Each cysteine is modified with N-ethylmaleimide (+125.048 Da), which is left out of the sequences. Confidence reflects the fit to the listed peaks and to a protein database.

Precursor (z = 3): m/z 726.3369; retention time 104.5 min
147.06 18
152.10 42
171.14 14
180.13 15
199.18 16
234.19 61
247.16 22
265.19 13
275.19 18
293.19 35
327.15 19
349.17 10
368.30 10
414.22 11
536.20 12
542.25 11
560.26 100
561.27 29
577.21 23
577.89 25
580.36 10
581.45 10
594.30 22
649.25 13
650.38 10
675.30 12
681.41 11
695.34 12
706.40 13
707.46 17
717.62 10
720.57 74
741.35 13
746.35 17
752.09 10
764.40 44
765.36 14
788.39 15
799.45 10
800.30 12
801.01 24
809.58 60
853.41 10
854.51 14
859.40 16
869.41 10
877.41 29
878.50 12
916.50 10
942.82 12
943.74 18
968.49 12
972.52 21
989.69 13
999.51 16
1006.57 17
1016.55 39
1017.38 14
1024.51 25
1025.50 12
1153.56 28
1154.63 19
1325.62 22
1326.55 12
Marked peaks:
- 560.26: y5
- 720.57: prec-H2O+++
- 234.19: y2
- 809.58: b12++
- 764.40: b6
- 152.10: a1
- 293.19: b2
- 561.27: y5 isotope
- 1153.56: y9
- 1024.51: b8
- 577.21: y9++
- 972.52: b15++
- 1154.63: y9 isotope
- 147.06: y1
- 275.19: b2-H2O
- 707.46: y11++
- 746.35: b6-H2O
- 1006.57: b8-H2O
- 999.51: y16++
- 859.40: b7-H2O
- 788.39: y7
- 180.13: b1
- 765.36: b6 isotope
- 265.19: a2
- 942.82: y15++
- 536.20: b4
- 675.30: y6
- 695.34: b10++
- 1025.50: b8 isotope
- 581.45: b9++
- 349.17: y3
- 752.09: b11++
Interpretation: (ac)-HLNEIDLFHCIDPNDSK [fair]
Observed mass: 2175.989 Da

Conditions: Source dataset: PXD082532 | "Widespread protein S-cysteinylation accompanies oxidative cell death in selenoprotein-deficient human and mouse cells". The study's record names Homo sapiens and Mus musculus. Sample details: extract: in-gel tryptic digest. Enzyme: trypsin. Acquisition details: instrument Orbitrap Fusion Lumos, fragmentation HCD. Fragment tolerance: 0.5 m/z.